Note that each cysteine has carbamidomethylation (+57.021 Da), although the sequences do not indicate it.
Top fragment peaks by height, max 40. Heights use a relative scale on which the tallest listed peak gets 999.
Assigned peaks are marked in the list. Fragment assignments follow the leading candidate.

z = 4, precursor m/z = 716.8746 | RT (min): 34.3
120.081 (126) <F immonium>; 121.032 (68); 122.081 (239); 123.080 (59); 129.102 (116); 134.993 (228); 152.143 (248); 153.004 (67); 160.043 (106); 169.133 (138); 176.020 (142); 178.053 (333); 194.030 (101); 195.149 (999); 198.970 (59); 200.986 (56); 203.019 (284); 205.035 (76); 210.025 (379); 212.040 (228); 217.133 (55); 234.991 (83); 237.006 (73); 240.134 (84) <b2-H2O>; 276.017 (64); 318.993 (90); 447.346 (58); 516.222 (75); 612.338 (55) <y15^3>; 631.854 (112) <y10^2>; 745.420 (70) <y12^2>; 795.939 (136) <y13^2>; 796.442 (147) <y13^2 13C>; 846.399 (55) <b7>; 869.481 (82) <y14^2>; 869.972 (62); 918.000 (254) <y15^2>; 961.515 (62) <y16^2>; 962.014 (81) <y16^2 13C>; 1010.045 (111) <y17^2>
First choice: EKPETNFPSPFTNILCGIIFVERR
Posterior probability: 0.90
Mass error: +0.1 ppm | Bond coverage: 7 of 23 | Source protein: Endoribonuclease Dicer (Dicer1, Q8R418) | Protein positions: 428-451 | Residues whose order the peaks leave open: E1-F7, N13-I14, L15-R24

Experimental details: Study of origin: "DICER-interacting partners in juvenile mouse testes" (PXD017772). The sample originates from Mus musculus. Proteolytic enzyme: trypsin. Instrument and fragmentation method: Q Exactive HF-X, HCD.